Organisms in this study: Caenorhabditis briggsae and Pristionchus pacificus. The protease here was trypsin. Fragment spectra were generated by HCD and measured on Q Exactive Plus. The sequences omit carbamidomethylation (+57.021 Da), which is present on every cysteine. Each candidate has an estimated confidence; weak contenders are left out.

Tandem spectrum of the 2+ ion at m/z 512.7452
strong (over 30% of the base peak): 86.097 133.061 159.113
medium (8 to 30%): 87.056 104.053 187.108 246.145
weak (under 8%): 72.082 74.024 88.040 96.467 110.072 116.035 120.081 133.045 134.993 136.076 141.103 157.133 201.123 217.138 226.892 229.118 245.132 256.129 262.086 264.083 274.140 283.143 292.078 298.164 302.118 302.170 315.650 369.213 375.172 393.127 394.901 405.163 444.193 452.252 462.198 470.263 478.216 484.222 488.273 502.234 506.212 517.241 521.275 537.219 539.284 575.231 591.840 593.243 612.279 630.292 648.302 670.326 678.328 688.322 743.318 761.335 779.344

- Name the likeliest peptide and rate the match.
  SVSLTCMIN (prob. 0.99)

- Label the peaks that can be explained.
  133.061 → y(1)
246.145 → y(2)
537.219 → y(4)
187.108 → b(2)
274.140 → b(3)
488.273 → b(5)
648.302 → b(6)
779.344 → b(7)
116.035 → y(1)-NH3
229.118 → y(2)-NH3
256.129 → b(3)-H2O
369.213 → b(4)-H2O
470.263 → b(5)-H2O
630.292 → b(6)-H2O
761.335 → b(7)-H2O
159.113 → a(2)
201.123 → internal-SL
217.138 → internal-MI-CO
245.132 → internal-MI
262.086 → internal-TC
264.083 → internal-CM-CO
292.078 → internal-CM
302.170 → internal-SLT
375.172 → internal-LTC
393.127 → internal-TCM
405.163 → internal-CMI
506.212 → internal-LTCM
72.082 → imm. V
86.097 → imm. L/I
87.056 → imm. N
104.053 → imm. M
133.045 → imm. C(cam)

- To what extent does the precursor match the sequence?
  theoretical_mz=512.7437; error=+2.9 ppm.

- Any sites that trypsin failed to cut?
  No site was missed.

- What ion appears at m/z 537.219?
  Identity of m/z 537.219: y(4) - the last 4 residues (CMIN), charge 1+.

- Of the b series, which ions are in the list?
  b2, b3, b5, b6 and b7.